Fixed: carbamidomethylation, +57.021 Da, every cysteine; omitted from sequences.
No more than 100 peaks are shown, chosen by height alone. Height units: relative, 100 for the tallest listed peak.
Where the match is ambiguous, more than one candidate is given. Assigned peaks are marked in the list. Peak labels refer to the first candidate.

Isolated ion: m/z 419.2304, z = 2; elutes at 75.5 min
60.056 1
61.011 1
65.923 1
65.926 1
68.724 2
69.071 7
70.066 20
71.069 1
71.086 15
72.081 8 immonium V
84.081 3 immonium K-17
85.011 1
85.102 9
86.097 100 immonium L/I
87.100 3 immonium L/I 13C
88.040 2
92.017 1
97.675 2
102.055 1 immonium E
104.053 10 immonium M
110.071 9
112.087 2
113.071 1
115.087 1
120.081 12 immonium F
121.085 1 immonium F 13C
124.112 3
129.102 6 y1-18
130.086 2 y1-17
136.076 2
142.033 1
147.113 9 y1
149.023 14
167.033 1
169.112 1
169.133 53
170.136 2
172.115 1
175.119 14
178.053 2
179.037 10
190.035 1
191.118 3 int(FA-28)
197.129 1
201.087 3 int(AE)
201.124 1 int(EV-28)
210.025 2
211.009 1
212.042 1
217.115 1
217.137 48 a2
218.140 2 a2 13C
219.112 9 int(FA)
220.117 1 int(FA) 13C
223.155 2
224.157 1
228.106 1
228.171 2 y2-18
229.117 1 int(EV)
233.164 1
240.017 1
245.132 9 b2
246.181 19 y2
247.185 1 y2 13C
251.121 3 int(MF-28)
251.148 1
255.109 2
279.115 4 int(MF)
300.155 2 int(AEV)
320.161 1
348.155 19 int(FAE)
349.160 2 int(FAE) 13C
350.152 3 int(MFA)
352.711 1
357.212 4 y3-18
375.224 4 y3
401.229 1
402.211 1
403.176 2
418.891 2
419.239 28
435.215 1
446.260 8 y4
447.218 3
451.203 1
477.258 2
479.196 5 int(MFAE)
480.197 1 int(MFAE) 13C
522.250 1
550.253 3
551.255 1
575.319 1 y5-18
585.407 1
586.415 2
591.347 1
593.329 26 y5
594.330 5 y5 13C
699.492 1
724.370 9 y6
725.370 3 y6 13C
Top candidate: IMFAEVK - 99%
Modifications: none
Calculated mass: 836.4466 Da
Intensity explained: 58%
Cleavages seen: 6 of 6
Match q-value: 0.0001
Species: Leishmania tarentolae
Residues whose order the peaks leave open: none

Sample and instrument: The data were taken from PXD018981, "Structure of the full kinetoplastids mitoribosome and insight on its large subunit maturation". The study's record names Leishmania tarentolae and Trypanosoma cruzi cruzi. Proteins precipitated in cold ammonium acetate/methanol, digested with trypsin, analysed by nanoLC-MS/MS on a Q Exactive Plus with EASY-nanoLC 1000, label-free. Peptides were generated by digestion with trypsin. Acquired with HCD fragmentation.